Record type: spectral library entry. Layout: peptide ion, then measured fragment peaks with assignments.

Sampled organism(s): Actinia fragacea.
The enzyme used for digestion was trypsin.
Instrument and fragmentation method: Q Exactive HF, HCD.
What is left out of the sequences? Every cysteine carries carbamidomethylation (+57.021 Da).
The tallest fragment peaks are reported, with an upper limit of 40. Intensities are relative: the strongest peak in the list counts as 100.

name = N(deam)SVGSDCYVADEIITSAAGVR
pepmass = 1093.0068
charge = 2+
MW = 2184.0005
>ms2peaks
136.076 = 5 (immonium Y);
175.119 = 10 (y1);
226.119 = 8;
260.124 = 14 (TSA internal);
284.124 = 9 (b3-H2O);
317.146 = 12;
331.209 = 10 (y3);
341.146 = 5 (b4-H2O);
359.156 = 9 (b4);
402.245 = 9 (y4);
428.177 = 6 (b5-H2O);
451.230 = 6;
473.283 = 7 (y5);
485.235 = 57;
556.276 = 5;
560.316 = 17 (y6);
583.184 = 5;
661.362 = 38 (y7);
682.251 = 9;
689.360 = 9;
710.346 = 35;
721.244 = 5 (b7);
734.314 = 5;
774.446 = 34 (y8);
866.298 = 5 (b8-H2O);
884.306 = 7 (b8);
887.530 = 17 (y9);
908.448 = 6;
977.530 = 9;
983.378 = 6 (b9);
1016.572 = 22 (y10);
1131.599 = 38 (y11);
1202.636 = 100 (y12);
1207.644 = 13;
1301.704 = 46 (y13);
1464.766 = 22 (y14);
1474.801 = 15;
1624.797 = 12 (y15);
1699.915 = 9;
1739.819 = 11 (y16)
Estimated probability: 98%

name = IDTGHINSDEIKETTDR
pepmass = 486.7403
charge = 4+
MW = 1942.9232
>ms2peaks
102.056 = 13 (immonium E);
110.072 = 30 (immonium H);
120.081 = 10;
129.103 = 100;
136.076 = 13;
147.113 = 12;
175.119 = 39 (y1);
183.113 = 15;
189.087 = 10;
195.088 = 14 (GH internal);
201.124 = 24 (a2);
229.119 = 16 (b2);
296.136 = 12 (TGH internal);
366.680 = 8 (y6-NH3^2);
375.193 = 26 (y6^2);
383.168 = 10;
391.195 = 8 (y3);
411.162 = 21 (DTGH internal);
427.303 = 9;
431.736 = 12 (y7^2);
458.272 = 38;
492.242 = 37 (y4);
496.254 = 10 (y8^2);
519.922 = 16 (y13^3);
524.247 = 13 (b5);
538.929 = 12 (y14^3);
572.611 = 13 (y15^3);
597.286 = 11 (y10^2);
603.274 = 11 (y5-H2O);
604.951 = 11;
605.283 = 16;
610.953 = 27 (y16^3);
621.284 = 74 (y5);
654.308 = 25 (y11^2);
710.848 = 24 (y12^2);
749.379 = 43 (y6);
807.889 = 8 (y14^2);
840.348 = 12;
862.462 = 8 (y7);
969.389 = 24
Estimated probability: 99%